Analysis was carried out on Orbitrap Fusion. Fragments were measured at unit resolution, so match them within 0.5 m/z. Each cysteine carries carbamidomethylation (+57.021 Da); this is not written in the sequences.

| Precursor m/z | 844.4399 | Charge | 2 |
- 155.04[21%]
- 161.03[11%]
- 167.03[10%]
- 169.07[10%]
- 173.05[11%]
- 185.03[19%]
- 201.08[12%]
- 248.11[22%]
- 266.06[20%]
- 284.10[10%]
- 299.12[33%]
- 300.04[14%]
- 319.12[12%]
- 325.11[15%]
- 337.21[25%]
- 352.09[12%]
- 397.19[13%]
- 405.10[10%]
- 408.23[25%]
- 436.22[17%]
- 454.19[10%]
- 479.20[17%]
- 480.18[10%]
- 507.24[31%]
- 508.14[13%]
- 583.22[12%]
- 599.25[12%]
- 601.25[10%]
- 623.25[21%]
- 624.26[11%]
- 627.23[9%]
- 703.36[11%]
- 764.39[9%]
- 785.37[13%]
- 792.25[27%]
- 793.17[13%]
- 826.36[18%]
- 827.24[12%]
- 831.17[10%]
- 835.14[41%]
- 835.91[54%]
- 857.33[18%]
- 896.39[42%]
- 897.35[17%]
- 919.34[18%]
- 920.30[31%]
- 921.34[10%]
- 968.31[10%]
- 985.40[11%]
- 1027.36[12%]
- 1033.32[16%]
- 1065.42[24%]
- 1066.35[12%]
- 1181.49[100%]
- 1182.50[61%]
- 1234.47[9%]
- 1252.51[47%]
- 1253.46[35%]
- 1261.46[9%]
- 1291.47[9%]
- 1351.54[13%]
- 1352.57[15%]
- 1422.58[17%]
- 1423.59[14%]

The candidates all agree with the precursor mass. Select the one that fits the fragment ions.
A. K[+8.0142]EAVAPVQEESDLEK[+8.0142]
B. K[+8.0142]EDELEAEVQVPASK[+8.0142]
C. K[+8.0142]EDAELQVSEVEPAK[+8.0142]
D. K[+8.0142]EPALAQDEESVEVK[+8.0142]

It is A, K[+8.0142]EAVAPVQEESDLEK[+8.0142].

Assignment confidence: 99%
Assignments:
  155.04 y1
  248.11 b2-H2O
  266.06 b2
  284.10 y2
  319.12 b3-H2O
  337.21 b3
  352.09 b7++
  397.19 y3
  408.23 a4
  436.22 b4
  479.20 a5
  507.24 b5
  508.14 b5 M+1
  599.25 y5
  703.36 b7
  835.14 precursor-H2O++
  857.33 y7
  968.31 y8-NH3
  985.40 y8
  1181.49 y10
  1182.50 y10 M+1
  1252.51 y11
  1253.46 y11 M+1
  1291.47 b12
  1351.54 y12
  1422.58 y13
  1423.59 y13 M+1